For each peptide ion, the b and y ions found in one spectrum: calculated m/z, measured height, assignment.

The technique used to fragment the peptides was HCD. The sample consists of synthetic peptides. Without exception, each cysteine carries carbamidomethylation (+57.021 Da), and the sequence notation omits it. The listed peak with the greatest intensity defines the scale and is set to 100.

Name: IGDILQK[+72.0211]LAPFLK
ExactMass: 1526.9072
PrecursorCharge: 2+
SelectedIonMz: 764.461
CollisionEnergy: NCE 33
peakList:
  504.318: 100  # y4
  286.140: 99  # b3
  575.355: 44  # y5
  1129.698: 38  # y9
  888.555: 36  # y7
  1016.614: 31  # y8
  399.224: 28  # b4
  688.439: 25  # y6
  260.197: 22  # y2
  147.113: 12  # y1
  407.265: 6  # y3
  840.483: 6  # b7
  171.113: 6  # b2
  512.308: 5  # b5
  508.811: 3  # y8 2+
  1242.782: 3  # y10
  640.366: 3  # b6
  1414.830: 3  # y12
  1024.604: 2  # b9
  1357.809: 2  # y11
  565.353: 1  # y9 2+

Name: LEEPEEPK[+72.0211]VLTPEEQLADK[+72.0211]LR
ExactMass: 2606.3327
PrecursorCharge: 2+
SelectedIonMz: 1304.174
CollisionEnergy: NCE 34
peakList:
  1270.664: 100  # y10
  1484.796: 62  # y12
  1371.711: 51  # y11
  488.319: 43  # y3
  1881.033: 35  # y15
  1583.864: 25  # y13
  175.119: 22  # y1
  243.134: 12  # b2
  603.346: 11  # y4
  787.467: 10  # y6
  727.314: 7  # b6
  1044.568: 7  # y8

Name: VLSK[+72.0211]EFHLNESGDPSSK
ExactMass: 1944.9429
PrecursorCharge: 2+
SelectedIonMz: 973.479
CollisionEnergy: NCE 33
peakList:
  418.230: 100  # y4
  1528.728: 38  # b13
  234.145: 17  # y2
  1170.539: 17  # y11
  913.478: 17  # b7
  1033.480: 15  # y10
  1317.607: 15  # y12
  920.396: 14  # y9
  1026.562: 11  # b8
  867.402: 11  # y15 2+
  321.177: 10  # y3
  677.310: 10  # y7
  1269.647: 8  # b10
  213.160: 8  # b2
  1140.605: 6  # b9
  1446.650: 6  # y13
  1733.798: 5  # y15
  923.945: 5  # y16 2+
  147.113: 5  # y1
  629.350: 4  # b5
  806.353: 4  # y8
  823.886: 4  # y14 2+
  776.419: 3  # b6
  590.278: 3  # y6
  1356.679: 3  # b11
  533.257: 2  # y5
  723.828: 2  # y13 2+
  585.773: 2  # y11 2+
  659.307: 2  # y12 2+
  1646.766: 1  # y14
  300.192: 1  # b3
  1413.701: 1  # b12
  764.868: 1  # b13 2+
  500.308: 1  # b4

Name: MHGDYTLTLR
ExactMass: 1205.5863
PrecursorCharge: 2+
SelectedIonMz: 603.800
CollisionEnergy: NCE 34
peakList:
  938.494: 100  # y8
  269.107: 50  # b2
  538.280: 44  # y9 2+
  766.446: 25  # y6
  175.119: 16  # y1
  881.473: 13  # y7
  1075.553: 8  # y9
  326.128: 5  # b3
  603.382: 4  # y5
  288.203: 3  # y2
  502.335: 3  # y4
  389.251: 3  # y3
  441.155: 2  # b4
  705.266: 1  # b6
  1032.482: 1  # b9

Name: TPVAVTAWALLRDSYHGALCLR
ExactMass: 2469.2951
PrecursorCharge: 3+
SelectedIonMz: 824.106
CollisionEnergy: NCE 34
peakList:
  569.329: 100  # b6
  199.108: 81  # b2
  175.119: 51  # y1
  951.494: 37  # y16 2+
  298.176: 33  # b3
  288.203: 22  # y2
  1460.743: 18  # y12
  1051.552: 12  # y18 2+
  369.213: 7  # b4

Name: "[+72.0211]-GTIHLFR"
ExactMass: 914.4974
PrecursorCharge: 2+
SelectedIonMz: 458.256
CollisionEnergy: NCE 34
peakList:
  572.330: 100  # y4
  286.669: 58  # y4 2+
  435.271: 57  # y3
  175.119: 30  # y1
  322.187: 25  # y2
  685.414: 18  # y5
  231.098: 17  # b2
  481.241: 10  # b4
  343.211: 7  # y5 2+
  786.462: 5  # y6
  393.735: 2  # y6 2+
  344.182: 2  # b3
  594.325: 2  # b5
  130.050: 2  # b1

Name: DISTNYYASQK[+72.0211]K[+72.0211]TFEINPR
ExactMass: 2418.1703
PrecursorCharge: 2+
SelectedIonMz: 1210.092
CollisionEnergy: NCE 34
peakList:
  1491.780: 100  # y11
  1562.817: 80  # y12
  876.457: 76  # y7
  272.172: 71  # y2
  386.215: 69  # y3
  1076.573: 68  # y8
  1276.690: 58  # y9
  1725.881: 48  # y13
  628.341: 47  # y5
  499.299: 46  # y4
  775.410: 40  # y6
  1404.748: 29  # y10
  175.119: 28  # y1
  229.118: 27  # b2
  694.304: 26  # b6
  316.150: 14  # b3
  1888.944: 10  # y14
  531.241: 6  # b5
  857.368: 5  # b7
  928.405: 2  # b8

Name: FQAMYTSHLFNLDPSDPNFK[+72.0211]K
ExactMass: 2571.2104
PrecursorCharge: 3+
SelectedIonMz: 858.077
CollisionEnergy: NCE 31
peakList:
  705.393: 100  # y5
  276.134: 86  # b2
  1004.505: 59  # y8
  347.171: 34  # b3
  560.269: 21  # y9 2+
  502.756: 20  # y8 2+
  147.113: 16  # y1
  608.340: 10  # y4
  1149.049: 10  # y19 2+
  907.452: 10  # y7
  820.420: 10  # y6
  494.297: 10  # y3
  1119.532: 8  # y9
  347.229: 8  # y2
  1568.720: 8  # b13
  966.479: 6  # y16 2+
  1453.693: 4  # b12
  1226.566: 4  # b10
  829.355: 3  # b7
  742.323: 3  # b6
  982.946: 2  # b17 2+
  934.420: 2  # b16 2+
  1346.659: 1  # y11
  1232.616: 1  # y10